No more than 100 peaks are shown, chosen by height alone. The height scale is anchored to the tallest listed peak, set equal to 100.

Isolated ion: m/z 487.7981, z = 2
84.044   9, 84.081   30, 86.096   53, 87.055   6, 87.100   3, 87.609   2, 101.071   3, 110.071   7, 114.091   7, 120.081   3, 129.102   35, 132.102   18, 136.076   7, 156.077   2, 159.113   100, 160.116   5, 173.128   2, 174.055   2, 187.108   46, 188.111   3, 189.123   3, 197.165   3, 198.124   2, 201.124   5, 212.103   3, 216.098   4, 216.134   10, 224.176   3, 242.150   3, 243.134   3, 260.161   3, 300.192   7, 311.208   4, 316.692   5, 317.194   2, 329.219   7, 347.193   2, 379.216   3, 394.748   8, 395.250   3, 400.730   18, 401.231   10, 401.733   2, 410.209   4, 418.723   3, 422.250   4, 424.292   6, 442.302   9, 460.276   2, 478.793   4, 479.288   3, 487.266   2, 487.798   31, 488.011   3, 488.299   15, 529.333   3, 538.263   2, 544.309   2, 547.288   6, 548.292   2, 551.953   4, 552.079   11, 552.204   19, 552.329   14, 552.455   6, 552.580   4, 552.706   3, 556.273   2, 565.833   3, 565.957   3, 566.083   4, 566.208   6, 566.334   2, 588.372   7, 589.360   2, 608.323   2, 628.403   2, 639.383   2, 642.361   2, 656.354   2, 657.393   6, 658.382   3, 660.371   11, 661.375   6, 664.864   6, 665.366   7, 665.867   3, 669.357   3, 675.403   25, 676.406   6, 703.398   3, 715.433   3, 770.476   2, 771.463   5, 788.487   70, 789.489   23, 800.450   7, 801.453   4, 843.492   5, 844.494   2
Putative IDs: {"SVLSKLSQL": "confident"}
PTMs: none | Formula: C43H79N11O14 | Calculated monoisotopic mass: 973.5808 Da | Precursor mass error: +0.9 ppm | Protein match: E3 ubiquitin-protein ligase HUWE1 (HUWE1, Q7Z6Z7) | Protein positions: 932-940 | Neutral mass: 973.582 Da | Residues the ladder does not order: S1-V2
Labelled peaks: 132.102 (y1) | 260.161 (y2) | 347.193 (y3) | 460.276 (y4) | 588.372 (y5) | 675.403 (y6) | 788.487 (y7) | 394.748 (y7 2+) | 187.108 (b2) | 300.192 (b3) | 628.403 (b6) | 715.433 (b7) | 843.492 (b8) | 422.250 (b8 2+) | 114.091 (y1-H2O) | 242.150 (y2-H2O) | 243.134 (y2-NH3) | 657.393 (y6-H2O) | 658.382 (y6-NH3) | 770.476 (y7-H2O) | 771.463 (y7-NH3) | 159.113 (a2) | 478.793 (precursor-H2O 2+) | 479.288 (precursor-NH3 2+) | 487.798 (precursor 2+) | 173.128 (internal LS-CO) | 198.124 (internal SK-H2O) | 201.124 (internal LS) | 216.098 (internal SQ) | 216.134 (internal SK) | 311.208 (internal LSK-H2O) | 329.219 (internal LSK) | 442.302 (internal LSKL) | 84.044 (immonium Q-NH3) | 84.081 (immonium K-NH3) | 86.096 (immonium L/I) | 101.071 (immonium Q) | 87.100 (immonium L/I isotope) | 160.116 (a2 isotope) | 188.111 (b2 isotope) | 395.250 (y7 2+ isotope) | 488.299 (precursor 2+ isotope) | 676.406 (y6 isotope) | 789.489 (y7 isotope) | 844.494 (b8 isotope)

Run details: Source species: Homo sapiens. Recorded for this sample: run type: fraction series; strain: SK-N-MC expressing HLA-A*02:01; material: cells; health: Ewing sarcoma; treatment: interferon gamma; dose: 100 IU/mL; time: 24 h; extract: HLA class I peptides (bb7.2 immunoprecipitation); fraction: 7. A protease was not used on the sample before the peptides were measured. Mass spectrometer: Orbitrap Fusion. Fragmentation method: HCD.